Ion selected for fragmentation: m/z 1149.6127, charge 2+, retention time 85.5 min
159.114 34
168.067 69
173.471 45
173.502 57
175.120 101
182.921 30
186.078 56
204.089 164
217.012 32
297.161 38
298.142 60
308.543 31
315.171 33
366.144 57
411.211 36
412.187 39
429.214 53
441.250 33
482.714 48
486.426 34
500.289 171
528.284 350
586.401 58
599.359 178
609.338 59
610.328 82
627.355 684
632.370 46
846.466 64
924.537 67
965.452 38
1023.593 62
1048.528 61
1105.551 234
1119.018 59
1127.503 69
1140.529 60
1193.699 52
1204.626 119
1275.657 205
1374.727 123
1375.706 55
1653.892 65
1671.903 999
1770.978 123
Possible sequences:
* K[Carboxymethyl]QNVVPTVVAVGSDVDADVLSK [70%]
Observed mass: 2297.211 Da
Peak identities: 159.114 = a1+; 297.161 = b2-H2O+; 298.142 = b2-NH3+; 315.171 = b2+; 412.187 = b3-NH3+; 429.214 = b3+; 441.250 = internal QNVV; 500.289 = a4+; 528.284 = b4+; 599.359 = a5+; 609.338 = b5-H2O+; 610.328 = b5-NH3+; 627.355 = b5+; 632.370 = y6+; 846.466 = y8+; 1023.593 = b9+; 1048.528 = y10+; 1105.551 = y11+; 1193.699 = b11+; 1204.626 = y12+; 1275.657 = y13+; 1374.727 = y14+; 1653.892 = y17-H2O+; 1671.903 = y17+; 1770.978 = y18+

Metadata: Sample species: Sus scrofa. Conditions of this sample: material: small intestinal submucosa; treatment: decellularized (commercial). The proteins had been digested by trypsin. Instrument of acquisition: Orbitrap Fusion.